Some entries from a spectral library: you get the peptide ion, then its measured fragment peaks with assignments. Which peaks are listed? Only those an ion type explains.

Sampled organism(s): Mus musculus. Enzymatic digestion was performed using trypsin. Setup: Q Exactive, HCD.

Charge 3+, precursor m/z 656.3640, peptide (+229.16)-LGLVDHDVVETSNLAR
110.072 89 Imm-H
158.093 3 y1-NH3
175.119 21 y1
225.098 10 internal DH-CO
230.170 60 cleaved tag
253.093 32 internal DH
315.259 5 a1
343.255 10 b1
352.162 4 internal VDH
368.120 15 internal DHD
400.276 19 b2
423.755 5 b6-H2O(2+)
432.761 22 b6(2+)
481.270 13 b7-H2O(2+)
485.365 12 a3
490.275 100 b7(2+)
513.360 42 b3
539.810 8 b8(2+)
560.316 6 y5
584.435 4 a4
612.429 25 b4
661.362 22 y6
727.456 69 b5
772.396 4 y7-H2O
790.405 18 y7
889.474 27 y8
988.544 13 y9
1103.571 9 y10
Match confidence: 0.99

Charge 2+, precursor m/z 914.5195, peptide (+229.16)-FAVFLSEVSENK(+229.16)
120.081 9 Imm-F
230.170 100 cleaved tag
349.244 13 a1
376.276 27 y1
377.239 23 b1
420.281 8 a2
448.276 41 b2
473.294 5 y2-NH3
490.320 12 y2
519.350 8 a3
547.344 24 b3
619.361 3 y3
694.414 16 b4
706.395 8 y4
805.463 6 y5
807.498 6 b5
876.519 2 b6-H2O
894.525 3 b6
934.500 1 y6
1021.537 8 y7
1122.639 1 b8
1134.618 3 y8
1281.690 3 y9
Match confidence: 0.99

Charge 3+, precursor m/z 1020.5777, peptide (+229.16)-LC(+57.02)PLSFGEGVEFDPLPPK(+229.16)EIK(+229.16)
102.056 2 Imm-E
120.081 12 Imm-F
157.097 2 internal GV
183.149 7 internal PL-CO
187.072 6 internal GE
201.124 2 internal LS
211.144 4 internal PL
230.171 51 cleaved tag
244.093 5 internal GEG
315.259 8 a1
343.255 17 b1
376.276 16 y1
475.291 5 a2
488.334 2 y4(2+)
489.362 9 y2
503.286 22 b2
536.861 16 y5(2+)
585.387 100 y6(2+)
618.404 5 y3
681.416 6 internal PPK(+229.16)E
685.426 3 a4
690.456 13 y8(2+)
713.423 12 b4
772.459 2 a5
782.441 6 b5-H2O
794.498 2 internal PPK(+229.16)EI
800.453 13 b5
919.525 2 a6
929.514 4 b6-H2O
947.523 7 b6
975.661 2 y4
1004.542 3 b7
1072.713 10 y5
1133.588 4 b8
1169.768 23 y6
1190.619 6 b9
1289.675 3 b10
1680.804 3 b13
Match confidence: 0.99

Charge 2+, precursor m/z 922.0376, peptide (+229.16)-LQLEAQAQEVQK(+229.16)
101.072 3 Imm-Q
230.170 100 cleaved tag
315.260 13 a1
343.254 30 b1
376.276 28 y1
443.319 3 a2
471.313 37 b2
487.308 4 y2-NH3
504.334 16 y2
556.403 4 a3
584.395 13 b3
603.403 10 y3
685.446 8 a4
713.440 26 b4
732.444 3 y4
784.477 9 b5
860.505 8 y5
912.535 17 b6
931.545 12 y6
983.572 7 b7
1112.628 3 y8-H2O
1241.666 4 y9-H2O
Match confidence: 0.99

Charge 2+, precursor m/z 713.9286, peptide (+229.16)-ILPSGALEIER
102.056 3 Imm-E
158.093 4 y1-NH3
175.119 28 y1
215.139 4 internal LE-CO
230.171 100 cleaved tag
243.134 5 internal LE
287.135 2 y2-NH3
304.162 1 y2
313.152 4 internal PSGA
315.260 30 a1
343.255 51 b1
371.194 1 internal GALE
400.221 1 y3-NH3
417.246 8 y3
426.235 2 internal PSGAL
428.345 5 a2
456.339 24 b2
555.279 4 internal PSGALE
697.445 5 b5
740.490 1 a6
768.483 11 b6
787.439 2 y7
874.465 3 y8
881.565 1 b7
971.518 26 y9
1010.607 6 b8
1084.600 13 y10
Match confidence: 0.99